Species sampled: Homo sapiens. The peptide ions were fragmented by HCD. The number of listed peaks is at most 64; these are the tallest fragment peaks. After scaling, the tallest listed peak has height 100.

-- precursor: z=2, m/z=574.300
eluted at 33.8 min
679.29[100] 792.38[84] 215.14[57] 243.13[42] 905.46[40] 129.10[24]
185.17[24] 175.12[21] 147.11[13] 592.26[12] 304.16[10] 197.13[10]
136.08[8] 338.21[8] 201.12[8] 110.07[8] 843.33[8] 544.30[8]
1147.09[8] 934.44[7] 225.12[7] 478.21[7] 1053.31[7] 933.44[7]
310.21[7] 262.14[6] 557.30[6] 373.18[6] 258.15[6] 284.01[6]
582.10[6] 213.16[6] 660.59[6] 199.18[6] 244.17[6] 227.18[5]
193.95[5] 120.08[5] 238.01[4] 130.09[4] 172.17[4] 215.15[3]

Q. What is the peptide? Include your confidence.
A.
1. ELILSNSEDK (99%)

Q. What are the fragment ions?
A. 679.29 is y(6)+, 792.38 is y(7)+, 215.14 is a(2)+, 243.13 is b(2)+, 905.46 is y(8)+, 129.10 is y(1)-H2O+, 147.11 is y(1)+, 592.26 is y(5)+, 338.21 is b(3)-H2O+, 201.12 is int(LS), 225.12 is b(2)-H2O+, 478.21 is y(4)+, 262.14 is y(2)+, 199.18 is int(LI-CO), 227.18 is int(LI), 130.09 is y(1)-NH3+

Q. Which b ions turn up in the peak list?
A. b2.

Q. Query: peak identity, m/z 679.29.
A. mz=679.29; ion=y(6)+; description=the last 6 residues (SNSEDK), charge 1+

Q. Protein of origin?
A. Coatomer subunit alpha (COPA, P53621), residues 262 to 271.